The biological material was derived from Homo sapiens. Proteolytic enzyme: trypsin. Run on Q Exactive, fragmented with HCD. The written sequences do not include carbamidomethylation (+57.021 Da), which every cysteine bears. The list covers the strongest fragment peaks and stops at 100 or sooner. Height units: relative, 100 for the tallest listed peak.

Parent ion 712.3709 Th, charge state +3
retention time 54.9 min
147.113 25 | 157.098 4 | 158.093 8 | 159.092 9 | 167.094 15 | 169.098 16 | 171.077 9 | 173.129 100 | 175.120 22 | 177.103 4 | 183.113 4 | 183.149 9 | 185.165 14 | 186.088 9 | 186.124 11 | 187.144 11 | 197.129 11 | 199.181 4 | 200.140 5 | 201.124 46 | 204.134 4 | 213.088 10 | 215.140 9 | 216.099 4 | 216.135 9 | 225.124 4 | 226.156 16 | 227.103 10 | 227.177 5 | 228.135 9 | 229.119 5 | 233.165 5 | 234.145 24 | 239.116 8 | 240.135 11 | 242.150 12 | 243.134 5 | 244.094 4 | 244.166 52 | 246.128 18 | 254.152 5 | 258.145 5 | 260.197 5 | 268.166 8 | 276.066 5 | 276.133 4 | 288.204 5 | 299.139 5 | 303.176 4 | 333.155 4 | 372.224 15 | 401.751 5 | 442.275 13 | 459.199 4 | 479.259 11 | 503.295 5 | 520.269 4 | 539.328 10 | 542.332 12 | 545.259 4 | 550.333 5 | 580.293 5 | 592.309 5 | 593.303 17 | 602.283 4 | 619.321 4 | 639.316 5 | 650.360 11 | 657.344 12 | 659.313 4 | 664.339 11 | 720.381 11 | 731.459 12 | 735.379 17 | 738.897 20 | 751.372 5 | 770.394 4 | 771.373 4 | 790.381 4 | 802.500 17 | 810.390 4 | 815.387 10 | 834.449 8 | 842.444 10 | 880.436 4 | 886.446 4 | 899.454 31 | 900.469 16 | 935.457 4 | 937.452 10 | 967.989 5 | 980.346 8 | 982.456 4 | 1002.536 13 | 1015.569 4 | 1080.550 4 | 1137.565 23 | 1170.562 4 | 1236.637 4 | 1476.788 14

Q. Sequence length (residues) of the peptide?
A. 23 residues.

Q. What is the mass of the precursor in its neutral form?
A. 2134.091 Da, obtained as 3 × (m/z − 1.00728).

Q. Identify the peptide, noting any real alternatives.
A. SLFSSHPPLGGGVGGQDGLGAPK (prob. 0.99)

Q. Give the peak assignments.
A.
| m/z | ion |
|---|---|
| 147.113 | y1 |
| 173.129 | a2 |
| 183.113 | b2-H2O |
| 201.124 | b2 |
| 226.156 | y2-H2O |
| 228.135 | LGG internal |
| 242.150 | LGA internal |
| 244.166 | y2 |
| 268.166 | PLG internal |
| 372.224 | y4 |
| 459.199 | FSSH internal |
| 479.259 | PPLGGG internal |
| 542.332 | y6 |
| 657.344 | y7 |
| 659.313 | b6 |
| 738.897 | y17^2+ |
| 842.444 | y9 |
| 899.454 | y10 |
| 937.452 | b21-H2O^2+ |
| 967.989 | y21^2+ |
| 1080.550 | b11 |
| 1137.565 | b12 |
| 1236.637 | b13 |
| 1476.788 | y17 |

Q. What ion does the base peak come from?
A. m/z 173.129 represents a2, namely the first 2 residues (SL), charge 1+, minus CO.

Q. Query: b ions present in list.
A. b2, b6, b11, b12 and b13.

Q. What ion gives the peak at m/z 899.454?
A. m/z: 899.454 | Ion: y10 | Description: the last 10 residues (GGQDGLGAPK), charge 1+

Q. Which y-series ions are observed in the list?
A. y1, y2, y4, y6, y7, y9, y10, y17 and y21.